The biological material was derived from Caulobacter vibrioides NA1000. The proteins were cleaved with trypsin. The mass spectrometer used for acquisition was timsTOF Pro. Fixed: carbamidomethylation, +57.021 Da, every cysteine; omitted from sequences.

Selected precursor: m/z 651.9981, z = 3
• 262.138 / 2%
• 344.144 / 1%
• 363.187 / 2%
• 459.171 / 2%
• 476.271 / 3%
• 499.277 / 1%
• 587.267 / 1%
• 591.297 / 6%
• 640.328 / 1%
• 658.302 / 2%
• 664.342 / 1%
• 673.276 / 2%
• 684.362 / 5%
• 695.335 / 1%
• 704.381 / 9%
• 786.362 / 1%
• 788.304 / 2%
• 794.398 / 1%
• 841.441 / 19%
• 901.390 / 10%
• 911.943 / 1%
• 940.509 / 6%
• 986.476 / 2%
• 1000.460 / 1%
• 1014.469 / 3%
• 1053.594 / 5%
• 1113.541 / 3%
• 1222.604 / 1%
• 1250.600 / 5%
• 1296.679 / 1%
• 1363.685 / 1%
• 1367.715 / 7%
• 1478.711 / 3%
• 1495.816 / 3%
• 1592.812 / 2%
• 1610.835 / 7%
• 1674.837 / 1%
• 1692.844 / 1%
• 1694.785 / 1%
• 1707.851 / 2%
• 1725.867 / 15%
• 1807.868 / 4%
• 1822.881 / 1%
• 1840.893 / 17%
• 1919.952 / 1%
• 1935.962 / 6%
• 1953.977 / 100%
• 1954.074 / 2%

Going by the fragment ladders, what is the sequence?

The precursor has m/z 651.9981 and charge 3+, which gives a neutral mass of 1952.972 Da.

y series, read from the C-terminus, beginning at water plus a proton (19.018):
y2 262.138: +243.120 = perhaps D + K, or G + W, or R + S (order unknown)
y3 363.187: +101.049 = T
y4 476.271: +113.084 = L/I
y5 591.297: +115.026 = D
y6 704.381: +113.084 = L/I
y7 841.441: +137.060 = H
y8 940.509: +99.068 = V
y9 1053.594: +113.085 = L/I
y11 1296.679: +243.085 = perhaps D + Q, or E + N, or G + W (order unknown)
y12 1367.715: +71.036 = A
y13 1495.816: +128.101 = K
y14 1610.835: +115.019 = D
y15 1725.867: +115.032 = D
y16 1840.893: +115.026 = D
Intact peptide (MH+) less the final y ion: 113.09 = L/I

b ions: N-terminus first, starting mass one proton (1.007):
b ion 344.144: +343.137 = unidentified residues
b ion 459.171: +115.027 = D
b ion 587.267: +128.096 = K
b ion 658.302: +71.035 = A
b ion 786.362: +128.060 = Q
b ion 901.390: +115.028 = D
b ion 1014.469: +113.079 = L/I
b ion 1113.541: +99.072 = V
b ion 1250.600: +137.059 = H
b ion 1363.685: +113.085 = L/I
b ion 1478.711: +115.026 = D
b ion 1692.844: +214.133 = perhaps L/I + T (order unknown)
b ion 1807.868: +115.024 = D
Gap from the last b ion to MH+ - H2O: 128.10 = K

Calculated mass 1952.969 Da; matched peptide LDDDKAQDIVHIDLTDK. Note that the steps do not separate L from I.

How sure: very high, 99%
Fragment matches:
y2: 262.14
b3: 344.14
y3: 363.19
b4: 459.17
y4: 476.27
b5: 587.27
y5: 591.30
y11-NH3++: 640.33
b6: 658.30
y12++: 684.36
y6: 704.38
b7: 786.36
y7: 841.44
b8: 901.39
y16-H2O++: 911.94
y8: 940.51
a9: 986.48
b9: 1014.47
y9: 1053.59
b10: 1113.54
a11: 1222.60
b11: 1250.60
y11: 1296.68
b12: 1363.69
y12: 1367.72
b13: 1478.71
y13: 1495.82
y14: 1610.84
b15-H2O: 1674.84
b15: 1692.84
y15-H2O: 1707.85
y15: 1725.87
b16: 1807.87
y16-H2O: 1822.88
y16: 1840.89
prec: 1953.98